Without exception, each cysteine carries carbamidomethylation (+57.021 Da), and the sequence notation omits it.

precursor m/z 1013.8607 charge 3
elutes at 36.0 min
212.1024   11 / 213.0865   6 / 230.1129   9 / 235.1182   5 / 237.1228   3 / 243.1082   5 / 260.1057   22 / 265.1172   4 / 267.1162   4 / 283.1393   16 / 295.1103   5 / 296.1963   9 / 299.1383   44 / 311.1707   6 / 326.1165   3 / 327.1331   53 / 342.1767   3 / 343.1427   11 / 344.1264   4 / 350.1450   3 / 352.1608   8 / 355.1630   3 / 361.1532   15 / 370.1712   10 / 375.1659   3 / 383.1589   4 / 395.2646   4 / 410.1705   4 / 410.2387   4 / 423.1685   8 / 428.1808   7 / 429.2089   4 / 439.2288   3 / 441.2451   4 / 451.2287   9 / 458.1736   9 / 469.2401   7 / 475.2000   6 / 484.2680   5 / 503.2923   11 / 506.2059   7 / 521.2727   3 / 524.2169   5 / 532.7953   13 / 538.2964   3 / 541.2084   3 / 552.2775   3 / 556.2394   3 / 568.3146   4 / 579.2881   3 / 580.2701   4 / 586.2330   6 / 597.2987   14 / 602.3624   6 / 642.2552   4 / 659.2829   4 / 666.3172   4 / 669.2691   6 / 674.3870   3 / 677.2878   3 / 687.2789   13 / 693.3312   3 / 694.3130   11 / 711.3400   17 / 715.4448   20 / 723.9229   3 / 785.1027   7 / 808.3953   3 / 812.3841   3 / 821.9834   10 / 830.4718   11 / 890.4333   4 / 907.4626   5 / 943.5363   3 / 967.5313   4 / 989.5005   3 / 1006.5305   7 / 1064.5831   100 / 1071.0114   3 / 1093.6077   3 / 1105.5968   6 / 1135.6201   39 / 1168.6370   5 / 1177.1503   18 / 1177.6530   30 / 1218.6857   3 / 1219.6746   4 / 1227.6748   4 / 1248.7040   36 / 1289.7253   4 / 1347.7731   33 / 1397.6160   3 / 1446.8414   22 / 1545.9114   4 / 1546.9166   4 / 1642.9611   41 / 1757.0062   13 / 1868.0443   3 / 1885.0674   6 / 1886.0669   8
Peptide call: YYMQTPANSVQNPVVVLAPHDLVGTVAR, confident, 99%
Elemental formula: C136H215N37O40S
Precursor error: -1.5 ppm
Explained intensity: 80%
Cleavages seen: 18 of 27
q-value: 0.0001
Protein: Acetamidase/formamidase (COPRO5265_0613, B5Y871)
Residues: 176-203
Peak identities:
1064.5831	y10
327.1331	b2
299.1383	a2
1642.9611	y16
1135.6201	y11
1248.7040	y12
1347.7731	y13
1177.6530	y23 2+ M+1
260.1057	MQ internal
1446.8414	y14
715.4448	y7
1177.1503	y23 2+
283.1393	PAN internal
361.1532	MQT internal
597.2987	PANSVQ internal
1757.0062	y17
687.2789	b5
532.7953	y10 2+
503.2923	y5
212.1024	NP internal
343.1427	MQT-H2O internal
830.4718	y8
370.1712	PANS internal
821.9834	y16 2+
458.1736	b3
230.1129	QT internal
296.1963	PVV internal
1886.0669	y18 M+1
423.1685	YMQ internal
469.2401	PANSV internal
669.2691	b5-H2O
586.2330	b4
1885.0674	y18
602.3624	y6
311.1707	NPV internal
1168.6370	y23-NH3 2+
243.1082	QN internal
484.2680	y9 2+
524.2169	YMQT internal
295.1103	YM internal
235.1182	PH internal
659.2829	a5
967.5313	y9
1546.9166	y15 M+1
267.1162	YM-CO internal
410.2387	NPVV internal
1545.9114	y15
395.2646	PVVV internal
1227.6748	y24 2+
568.3146	y11 2+
429.2089	NSVQ internal
1397.6160	b12
723.9229	y14 2+
439.2288	VQNP internal
1868.0443	y18-NH3
674.3870	y13 2+
350.1450	PHD internal
342.1767	VQN internal

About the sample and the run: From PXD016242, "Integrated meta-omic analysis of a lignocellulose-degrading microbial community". Experimental condition: organism: SEM1b microbial consortium (Ruminiclostridium thermocellum, Coprothermobacter proteolyticus, Methanothermobacter thermautotrophicus and others); material: cells from culture; medium: spruce cellulose medium; time: 18 h. Protease: trypsin. Tandem mass spectra were obtained on Q Exactive by means of HCD fragmentation.